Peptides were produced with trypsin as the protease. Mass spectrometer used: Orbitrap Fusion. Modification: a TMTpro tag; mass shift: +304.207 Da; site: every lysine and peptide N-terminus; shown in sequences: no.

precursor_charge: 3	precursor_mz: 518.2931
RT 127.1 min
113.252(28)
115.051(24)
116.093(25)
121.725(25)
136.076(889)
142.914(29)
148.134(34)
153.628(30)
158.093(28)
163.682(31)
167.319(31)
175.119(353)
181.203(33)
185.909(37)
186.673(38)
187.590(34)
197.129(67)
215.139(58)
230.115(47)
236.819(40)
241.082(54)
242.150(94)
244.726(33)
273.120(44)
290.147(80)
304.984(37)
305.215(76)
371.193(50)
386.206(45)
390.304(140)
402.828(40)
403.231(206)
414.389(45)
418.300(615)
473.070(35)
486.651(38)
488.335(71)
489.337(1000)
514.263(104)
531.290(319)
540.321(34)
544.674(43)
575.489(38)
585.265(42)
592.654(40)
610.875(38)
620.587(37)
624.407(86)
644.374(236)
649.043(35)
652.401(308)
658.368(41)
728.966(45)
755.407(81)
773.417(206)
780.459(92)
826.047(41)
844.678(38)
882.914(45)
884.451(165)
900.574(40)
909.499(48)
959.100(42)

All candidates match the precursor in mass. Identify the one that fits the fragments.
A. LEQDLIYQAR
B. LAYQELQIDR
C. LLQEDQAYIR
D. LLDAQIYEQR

B, sequence LAYQELQIDR.

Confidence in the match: 99%
Explained peaks:
  136.076 immonium Y
  158.093 y1-NH3
  175.119 y1
  242.150 LQ internal
  273.120 y2-NH3
  290.147 y2
  305.215 tag ion
  371.193 QEL internal
  386.206 y3-NH3
  390.304 a1
  403.231 y3
  418.300 b1
  489.337 b2
  514.263 y4-NH3
  531.290 y4
  624.407 a3
  644.374 y5
  652.401 b3
  755.407 y6-H2O
  773.417 y6
  780.459 b4
  884.451 y7-NH3
  909.499 b5